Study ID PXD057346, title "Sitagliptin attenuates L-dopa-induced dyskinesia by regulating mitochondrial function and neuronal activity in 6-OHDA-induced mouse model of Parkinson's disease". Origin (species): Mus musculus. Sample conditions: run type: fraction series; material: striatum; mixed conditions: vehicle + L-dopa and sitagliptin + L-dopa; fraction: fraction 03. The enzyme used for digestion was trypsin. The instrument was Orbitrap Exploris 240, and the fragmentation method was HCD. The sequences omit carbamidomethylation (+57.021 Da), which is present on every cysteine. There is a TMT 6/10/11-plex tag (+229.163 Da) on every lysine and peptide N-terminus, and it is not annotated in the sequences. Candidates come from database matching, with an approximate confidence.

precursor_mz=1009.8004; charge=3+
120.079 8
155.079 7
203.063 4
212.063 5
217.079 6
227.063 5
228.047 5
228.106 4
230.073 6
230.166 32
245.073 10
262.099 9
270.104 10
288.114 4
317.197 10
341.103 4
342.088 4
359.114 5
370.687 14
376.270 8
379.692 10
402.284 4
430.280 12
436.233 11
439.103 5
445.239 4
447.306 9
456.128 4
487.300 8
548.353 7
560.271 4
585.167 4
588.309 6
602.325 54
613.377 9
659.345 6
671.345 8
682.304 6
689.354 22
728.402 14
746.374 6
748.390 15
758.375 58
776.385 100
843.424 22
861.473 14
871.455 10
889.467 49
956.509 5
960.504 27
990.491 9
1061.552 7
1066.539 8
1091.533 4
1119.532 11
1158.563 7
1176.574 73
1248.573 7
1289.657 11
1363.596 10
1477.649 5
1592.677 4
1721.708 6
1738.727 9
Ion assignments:
y_2 +NE: 262.099
y_13: 1738.727
b_1 +S: 317.197
b_2 +L: 430.280
b_3 +G: 487.300
b_4 +D: 602.325
b_5 +S: 689.354
b_6 +S: 776.385
b_7 +L: 889.467
b_8 +A: 960.504
b_9 +T: 1061.552
b_10 +D: 1176.574
b_11 +L: 1289.657
b_17(2+): 1066.539
y_2-NH3: 245.073
y_3-NH3: 359.114
y_13-NH3: 1721.708
b_5-H2O: 671.345
b_6-H2O: 758.375
b_7-H2O: 871.455
b_10-H2O: 1158.563
a_2: 402.284
a_6: 748.390
a_7: 861.473
DS internal: 203.063
TD internal: 217.079
DN internal: 230.073
ATD-H2O internal: 270.104
ATD internal: 288.114
KDD internal: 588.309
PSAK internal: 613.377
AKDD internal: 659.345
PSAKD internal: 728.402
PSAKDD internal: 843.424
imm F: 120.079
intact tag: 230.166
Interpretation: SLGDSSLATDLPSAKDDFEEDNNE, probability 0.99
Modifications: only the fixed ones
Molecular formula: C121[13C]8H201N29[15N]2O52
Matched intensity: 78%
Bonds covered: 13 of 23
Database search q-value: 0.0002
Taxon: Mus musculus
Order not shown by the fragments: P12-D17, F18-N22, N23-E24